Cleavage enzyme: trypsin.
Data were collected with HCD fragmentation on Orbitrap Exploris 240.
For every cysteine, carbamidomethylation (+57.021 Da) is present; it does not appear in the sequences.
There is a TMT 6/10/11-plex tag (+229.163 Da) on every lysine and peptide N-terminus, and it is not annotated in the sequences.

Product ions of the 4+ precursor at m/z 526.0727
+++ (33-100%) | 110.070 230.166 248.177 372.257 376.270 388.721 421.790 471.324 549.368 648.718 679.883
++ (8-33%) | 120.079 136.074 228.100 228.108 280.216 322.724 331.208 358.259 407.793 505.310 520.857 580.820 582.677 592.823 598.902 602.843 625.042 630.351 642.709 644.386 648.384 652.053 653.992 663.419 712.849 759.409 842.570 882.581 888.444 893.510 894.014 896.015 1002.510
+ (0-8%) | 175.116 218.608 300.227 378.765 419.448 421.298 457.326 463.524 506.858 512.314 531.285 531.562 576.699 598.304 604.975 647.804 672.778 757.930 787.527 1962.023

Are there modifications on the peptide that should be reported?
No reportable modification.

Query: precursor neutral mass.
Computed: 2100.262 Da. Method: (m/z − 1.00728) × 4.

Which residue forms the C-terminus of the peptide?
Lysine (K).

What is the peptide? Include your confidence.
KGVVVVGVEDREK
Probability: 99%

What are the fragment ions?
* 230.166 = whole tag
* 322.724 = b2 2+
* 331.208 = y3 2+
* 358.259 = y1-H2O
* 372.257 = b3 2+
* 376.270 = y1
* 388.721 = y4 2+
* 421.790 = b4 2+
* 471.324 = b5 2+
* 505.310 = y2
* 520.857 = b6 2+
* 531.285 = y7 2+
* 549.368 = b7 2+
* 580.820 = y8 2+
* 598.902 = b8 2+
* 630.351 = y9 2+
* 644.386 = y3-NH3
* 663.419 = b9 2+
* 679.883 = y10 2+
* 757.930 = y12 2+
* 759.409 = y4-NH3
* 842.570 = b4
* 888.444 = y5-NH3